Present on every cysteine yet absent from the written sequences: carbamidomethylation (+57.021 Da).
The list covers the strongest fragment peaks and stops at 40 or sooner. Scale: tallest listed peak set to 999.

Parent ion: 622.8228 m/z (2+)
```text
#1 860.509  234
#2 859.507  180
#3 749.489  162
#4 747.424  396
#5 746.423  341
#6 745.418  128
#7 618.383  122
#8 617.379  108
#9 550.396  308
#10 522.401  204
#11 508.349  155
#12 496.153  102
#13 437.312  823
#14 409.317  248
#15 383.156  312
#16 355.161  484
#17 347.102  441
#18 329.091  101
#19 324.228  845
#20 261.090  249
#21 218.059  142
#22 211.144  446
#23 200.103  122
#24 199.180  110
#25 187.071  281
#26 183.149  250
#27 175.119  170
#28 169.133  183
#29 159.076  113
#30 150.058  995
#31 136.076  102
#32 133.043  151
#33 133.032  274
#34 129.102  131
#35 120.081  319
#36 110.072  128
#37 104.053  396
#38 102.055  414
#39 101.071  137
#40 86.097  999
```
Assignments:
mz,ion
150.058,y1
496.153,y4
211.144,b2
324.228,b3
437.312,b4
550.396,b5
749.489,b7
261.090,y2-H2O
183.149,a2
409.317,a4
522.401,a5
159.076,GE-CO internal
187.071,GE internal
200.103,AQ internal
218.059,CG internal
329.091,CGE-H2O internal
347.102,CGE internal
508.349,PILIA internal
86.097,imm L/I
101.071,imm Q
102.055,imm E
104.053,imm M
133.043,imm C(cam)
Interpretation: LPILIAQCGEM
Confidence: near certain
PTMs: only the fixed ones
Monoisotopic mass: 1243.6305 Da
Backbone bonds with an ion: 6 of 10
From protein: Peptidyl-prolyl cis-trans isomerase (ppih, A0A8C4GL04)
Residues: 169-179
Protein's organism: Dicentrarchus labrax
Observed mass: 1243.631 Da

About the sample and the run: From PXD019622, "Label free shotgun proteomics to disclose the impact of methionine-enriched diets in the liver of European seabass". Origin (species): Dicentrarchus labrax. Sample conditions: material: liver; time: 85 days of feeding. The peptides result from digestion with trypsin. Analysis was carried out on Q Exactive.